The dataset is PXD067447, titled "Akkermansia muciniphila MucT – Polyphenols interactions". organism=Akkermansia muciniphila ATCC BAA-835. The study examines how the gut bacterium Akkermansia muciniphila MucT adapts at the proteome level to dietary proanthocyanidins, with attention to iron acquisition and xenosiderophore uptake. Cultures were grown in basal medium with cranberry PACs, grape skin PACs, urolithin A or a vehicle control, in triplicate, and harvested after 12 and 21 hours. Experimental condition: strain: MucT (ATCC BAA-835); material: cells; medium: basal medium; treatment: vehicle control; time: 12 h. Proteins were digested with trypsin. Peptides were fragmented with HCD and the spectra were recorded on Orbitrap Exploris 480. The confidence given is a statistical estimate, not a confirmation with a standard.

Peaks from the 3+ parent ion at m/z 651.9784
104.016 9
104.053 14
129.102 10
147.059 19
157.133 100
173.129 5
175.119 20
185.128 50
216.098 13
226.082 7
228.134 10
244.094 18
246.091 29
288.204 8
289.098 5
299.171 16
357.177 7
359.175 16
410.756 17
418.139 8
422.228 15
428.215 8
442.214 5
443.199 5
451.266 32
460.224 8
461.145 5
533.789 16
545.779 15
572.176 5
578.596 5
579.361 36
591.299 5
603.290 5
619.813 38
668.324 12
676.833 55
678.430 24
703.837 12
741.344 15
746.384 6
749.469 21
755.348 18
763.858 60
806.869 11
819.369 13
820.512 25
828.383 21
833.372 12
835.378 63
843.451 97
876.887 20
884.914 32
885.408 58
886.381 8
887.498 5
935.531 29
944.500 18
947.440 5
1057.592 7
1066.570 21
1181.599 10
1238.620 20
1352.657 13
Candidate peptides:
- ALNEC[Propionamide]NGDMDAAVKYLR (0.90)
PTMs: propionamide on C5
Molecular formula: C81H132N24O28S2
Explained intensity: 66%
Residues the ladder does not order: A1-L2
Peak annotations: 175.119 y_1; 288.204 y_2; 451.266 y_3; 579.361 y_4; 678.430 y_5; 749.469 y_6; 820.512 y_7; 410.756 y_7++; 935.531 y_8; 1066.570 y_9; 533.789 y_9++; 1181.599 y_10; 591.299 y_10++; 1238.620 y_11; 619.813 y_11++; 1352.657 y_12; 676.833 y_12++; 763.858 y_13++; 828.383 y_14++; 885.408 y_15++; 185.128 b_2; 299.171 b_3; 428.215 b_4; 668.324 y_12-NH3++; 755.348 y_13-NH3++; 819.369 y_14-H2O++; 876.887 y_15-NH3++; 157.133 a_2; 216.098 internal NE-CO; 226.082 internal NE-H2O; 228.134 internal LN; 244.094 internal NE; 289.098 internal C[Propionamide]N; 357.177 internal LNE; 418.139 internal NEC[Propionamide]; 461.145 internal C[Propionamide]NGD; 104.053 immonium M